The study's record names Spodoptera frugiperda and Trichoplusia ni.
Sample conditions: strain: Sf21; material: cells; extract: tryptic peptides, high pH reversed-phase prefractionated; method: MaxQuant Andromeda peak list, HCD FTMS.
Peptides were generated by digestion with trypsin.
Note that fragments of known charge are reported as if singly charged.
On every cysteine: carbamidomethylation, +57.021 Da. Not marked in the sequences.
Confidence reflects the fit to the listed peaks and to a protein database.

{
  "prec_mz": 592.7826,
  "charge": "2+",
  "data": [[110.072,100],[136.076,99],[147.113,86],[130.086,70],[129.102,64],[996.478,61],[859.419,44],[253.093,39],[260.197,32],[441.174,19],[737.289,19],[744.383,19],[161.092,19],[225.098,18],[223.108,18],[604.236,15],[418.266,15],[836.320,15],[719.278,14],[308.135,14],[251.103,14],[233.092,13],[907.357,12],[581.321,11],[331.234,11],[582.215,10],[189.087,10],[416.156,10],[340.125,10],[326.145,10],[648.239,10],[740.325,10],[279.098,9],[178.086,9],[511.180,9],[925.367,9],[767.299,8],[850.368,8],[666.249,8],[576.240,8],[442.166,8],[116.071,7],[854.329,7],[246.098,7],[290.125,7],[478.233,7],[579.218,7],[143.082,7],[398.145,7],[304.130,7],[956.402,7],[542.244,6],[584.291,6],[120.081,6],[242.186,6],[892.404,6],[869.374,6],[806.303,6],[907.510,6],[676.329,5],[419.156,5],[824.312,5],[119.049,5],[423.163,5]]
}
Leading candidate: TSHDYYSALK - 99%
PTMs: none
Molecular formula: C53H77N13O18
Calculated monoisotopic mass: 1183.5510 Da
Share of listed intensity explained: 78%
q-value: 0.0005
Order not shown by the fragments: T1-S2
Fragment annotation: 110.072 is Imm-H; 129.102 is y_1-H2O; 130.086 is y_1-NH3; 136.076 is Imm-Y; 147.113 is y_1; 161.092 is a_2; 189.087 is b_2; 223.108 is int(YS-CO); 225.098 is int(SH); 233.092 is int(YS-H2O); 242.186 is y_2-H2O; 251.103 is int(YS); 253.093 is int(HD); 260.197 is y_2; 279.098 is int(DY); 308.135 is b_3-H2O; 326.145 is b_3; 331.234 is y_3; 340.125 is int(SHD); 416.156 is int(HDY); 418.266 is y_4; 423.163 is b_4-H2O; 441.174 is b_4; 576.240 is a_5; 579.218 is int(HDYY); 604.236 is b_5; 767.299 is b_6; 836.320 is b_7-H2O; 854.329 is b_7; 859.419 is y_7; 907.357 is b_8-H2O; 925.367 is b_8; 996.478 is y_8